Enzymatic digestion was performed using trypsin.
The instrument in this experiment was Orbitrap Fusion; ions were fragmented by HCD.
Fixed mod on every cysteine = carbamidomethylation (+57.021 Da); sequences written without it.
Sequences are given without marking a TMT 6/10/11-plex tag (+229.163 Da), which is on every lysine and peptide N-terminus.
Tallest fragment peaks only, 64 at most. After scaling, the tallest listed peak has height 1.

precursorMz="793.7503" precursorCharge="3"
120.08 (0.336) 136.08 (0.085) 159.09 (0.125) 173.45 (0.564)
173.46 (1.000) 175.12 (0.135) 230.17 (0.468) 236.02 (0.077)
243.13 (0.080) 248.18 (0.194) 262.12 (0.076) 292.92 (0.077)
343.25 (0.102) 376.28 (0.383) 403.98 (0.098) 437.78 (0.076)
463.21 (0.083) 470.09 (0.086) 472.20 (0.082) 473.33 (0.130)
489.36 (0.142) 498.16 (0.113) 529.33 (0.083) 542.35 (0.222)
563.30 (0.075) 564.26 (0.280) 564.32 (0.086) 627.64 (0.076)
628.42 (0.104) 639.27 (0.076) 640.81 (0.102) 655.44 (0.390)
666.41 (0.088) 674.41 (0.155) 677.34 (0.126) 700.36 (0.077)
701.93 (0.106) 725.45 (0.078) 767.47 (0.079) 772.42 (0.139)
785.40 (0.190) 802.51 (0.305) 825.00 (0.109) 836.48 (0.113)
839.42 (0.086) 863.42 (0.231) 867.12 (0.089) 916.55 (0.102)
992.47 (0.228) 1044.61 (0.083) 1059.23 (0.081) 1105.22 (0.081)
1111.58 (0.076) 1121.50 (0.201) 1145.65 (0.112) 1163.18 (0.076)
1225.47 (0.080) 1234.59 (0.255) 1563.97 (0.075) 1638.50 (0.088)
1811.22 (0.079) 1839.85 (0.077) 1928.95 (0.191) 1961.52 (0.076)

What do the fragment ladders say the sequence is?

The precursor sits at m/z 793.7503 with charge 3+, so the neutral mass is 2378.229 Da.

y series, reading in from the C-terminus, initial value water plus a proton (19.018):
y1 175.12: +156.10 = R
y3 463.21: +288.09 = possibly C(+57.02) + Q
y4 564.26: +101.05 = T
y5 677.34: +113.08 = L/I
y6 863.42: +186.08 = W
y7 992.47: +129.05 = E
y8 1121.50: +129.03 = E
y9 1234.59: +113.09 = L/I
Step from the last y ion to MH+: 1144.65 = a gap of unknown composition

Series: b; read from: N-terminus; start: a proton (1.007):
b? 542.35: +541.34 = a gap of unknown composition
b? 655.44: +113.09 = L/I
b? 802.51: +147.07 = F
b? 916.55: +114.04 = N
b? 1044.61: +128.06 = Q
b? 1145.65: +101.04 = T

Sequence with mass gaps: [gap 541.34]LFNQTLEEWLT[gap 288.09]R. Read L as L or I.

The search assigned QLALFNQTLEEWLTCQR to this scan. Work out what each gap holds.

541.34: (tmt)-QLA, 541.343 by calculation
288.09: C(cam)Q, 288.089 by calculation
Total: 2378.226 Da calculated, 2378.229 Da from the precursor.

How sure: probable
Peak identities: 175.12 y1 +R, 463.21 y3 +CQ, 564.26 y4 +T, 677.34 y5 +L, 863.42 y6 +W, 992.47 y7 +E, 1121.50 y8 +E, 1234.59 y9 +L, 542.35 b3 +QLA, 655.44 b4 +L, 802.51 b5 +F, 916.55 b6 +N, 1044.61 b7 +Q, 1145.65 b8 +T, 120.08 immonium F, 159.09 immonium W, 230.17 intact tag